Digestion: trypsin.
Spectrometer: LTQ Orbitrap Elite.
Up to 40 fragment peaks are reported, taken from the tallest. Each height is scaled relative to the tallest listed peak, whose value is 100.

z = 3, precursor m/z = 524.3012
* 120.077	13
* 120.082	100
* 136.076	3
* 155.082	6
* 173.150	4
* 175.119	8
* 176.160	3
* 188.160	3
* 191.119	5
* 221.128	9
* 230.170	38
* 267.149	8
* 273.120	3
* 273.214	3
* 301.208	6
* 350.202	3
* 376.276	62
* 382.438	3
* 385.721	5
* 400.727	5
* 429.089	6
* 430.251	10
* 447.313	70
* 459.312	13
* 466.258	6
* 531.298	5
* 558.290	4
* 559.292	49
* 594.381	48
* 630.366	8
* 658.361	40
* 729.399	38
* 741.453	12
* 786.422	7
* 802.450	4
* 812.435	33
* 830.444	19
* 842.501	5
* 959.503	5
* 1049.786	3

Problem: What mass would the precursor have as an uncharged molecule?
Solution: First m/z − 1.00728, then × 3: 1569.882 Da.

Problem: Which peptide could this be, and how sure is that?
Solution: [TMT6plex]-AEEVATFFAK[TMT6plex] (confidence 0.99)

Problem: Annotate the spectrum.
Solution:
mz,ion
120.082,immonium F
230.170,intact tag
273.214,a_1
301.208,b_1
376.276,y_1
430.251,b_2
447.313,y_2
531.298,a_3
559.292,b_3
594.381,y_3
630.366,a_4
658.361,b_4
729.399,b_5
741.453,y_4
802.450,a_6
812.435,b_6-H2O
830.444,b_6
842.501,y_5
959.503,b_7-H2O

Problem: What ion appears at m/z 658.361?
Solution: m/z 658.361: b_4, the first 4 residues (AEEV), charge 1+.

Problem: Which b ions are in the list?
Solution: b1, b2, b3, b4, b5 and b6.

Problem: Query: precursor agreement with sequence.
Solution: Theory gives m/z 524.3009; the error is then +0.6 ppm.

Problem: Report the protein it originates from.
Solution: DNA topoisomerase 1 (Top1, Q9WUL0), residues 255 to 264; number of other genes with the same peptide: 1.